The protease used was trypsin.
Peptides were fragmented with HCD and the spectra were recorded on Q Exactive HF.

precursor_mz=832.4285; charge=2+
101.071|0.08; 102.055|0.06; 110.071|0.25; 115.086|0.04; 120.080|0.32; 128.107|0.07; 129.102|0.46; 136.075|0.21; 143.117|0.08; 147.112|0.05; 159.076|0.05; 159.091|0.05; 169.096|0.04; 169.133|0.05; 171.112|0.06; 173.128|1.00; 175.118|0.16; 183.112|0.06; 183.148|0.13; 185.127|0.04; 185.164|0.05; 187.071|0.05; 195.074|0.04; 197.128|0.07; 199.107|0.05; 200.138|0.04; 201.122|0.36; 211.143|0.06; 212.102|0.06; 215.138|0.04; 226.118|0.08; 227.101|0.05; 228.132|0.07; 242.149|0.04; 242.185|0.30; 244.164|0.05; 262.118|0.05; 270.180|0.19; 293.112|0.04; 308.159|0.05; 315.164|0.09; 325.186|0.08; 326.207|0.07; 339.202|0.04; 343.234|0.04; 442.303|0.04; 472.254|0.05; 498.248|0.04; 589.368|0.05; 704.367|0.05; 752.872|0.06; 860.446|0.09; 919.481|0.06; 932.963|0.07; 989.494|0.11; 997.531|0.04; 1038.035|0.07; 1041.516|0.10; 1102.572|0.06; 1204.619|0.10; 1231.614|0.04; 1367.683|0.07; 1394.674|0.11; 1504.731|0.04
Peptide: (cam)-VLYEIEGVSEELAR [70%]
Precursor neutral mass: 1662.842 Da
Identified fragments: 175.118 y1, 860.446 y8, 989.494 y9, 1102.572 y10, 1231.614 y11, 1394.674 y12, 270.180 b2, 129.102 a1, 242.185 a2, 102.055 imm E, 136.075 imm Y